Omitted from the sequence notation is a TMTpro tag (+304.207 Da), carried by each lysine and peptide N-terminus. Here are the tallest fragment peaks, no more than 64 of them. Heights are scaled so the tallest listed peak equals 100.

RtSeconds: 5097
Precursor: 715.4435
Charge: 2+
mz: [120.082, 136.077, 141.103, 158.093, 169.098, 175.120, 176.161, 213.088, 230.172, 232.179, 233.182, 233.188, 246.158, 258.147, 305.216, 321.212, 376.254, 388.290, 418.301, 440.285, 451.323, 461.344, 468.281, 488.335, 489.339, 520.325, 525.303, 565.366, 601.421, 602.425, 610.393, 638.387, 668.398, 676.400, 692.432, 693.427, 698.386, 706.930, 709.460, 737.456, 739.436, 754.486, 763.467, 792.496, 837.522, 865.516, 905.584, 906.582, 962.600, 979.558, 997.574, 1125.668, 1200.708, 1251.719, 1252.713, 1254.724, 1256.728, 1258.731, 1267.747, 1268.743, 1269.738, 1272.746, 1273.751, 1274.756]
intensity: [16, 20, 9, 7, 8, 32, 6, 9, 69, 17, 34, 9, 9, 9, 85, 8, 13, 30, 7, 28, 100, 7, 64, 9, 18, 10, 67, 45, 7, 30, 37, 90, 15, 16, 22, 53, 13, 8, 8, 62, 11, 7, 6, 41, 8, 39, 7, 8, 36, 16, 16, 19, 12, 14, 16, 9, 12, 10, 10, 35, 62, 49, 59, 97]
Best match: YGIVQNK (99%)
Elemental formula: C53[13C]14H110N12[15N]4O17
Precursor error: +9.7 ppm
Protein match: Probable ubiquitin carboxyl-terminal hydrolase MINDY-4 (Mindy4, Q3UQI9)
Residues: 433-439
Species: Mus musculus
Neutral mass: 1428.872 Da
Order not shown by the fragments: none
Fragment ions: imm(Y) at 136.077, intact tag at 305.216, a1 at 440.285, y1 at 451.323, b1 at 468.281, b2 at 525.303, y2 at 565.366, a3 at 610.393, b3 at 638.387, y3-NH3 at 676.400, y3 at 693.427, parent-NH3^2 at 706.930, a4 at 709.460, b4 at 737.456, y4 at 792.496, a5 at 837.522, b5 at 865.516, y5 at 905.584, y5 isotope at 906.582, y6 at 962.600, b6 at 979.558

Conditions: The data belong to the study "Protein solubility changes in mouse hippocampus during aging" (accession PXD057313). Organism: Mus musculus. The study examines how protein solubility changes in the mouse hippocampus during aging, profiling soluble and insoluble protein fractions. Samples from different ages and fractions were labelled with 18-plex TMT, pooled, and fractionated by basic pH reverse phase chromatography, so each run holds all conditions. Sample details: run type: fraction series; material: hippocampus; fraction: 13. The enzyme used for digestion was trypsin. Instrument: Orbitrap Exploris 480; fragmentation: HCD.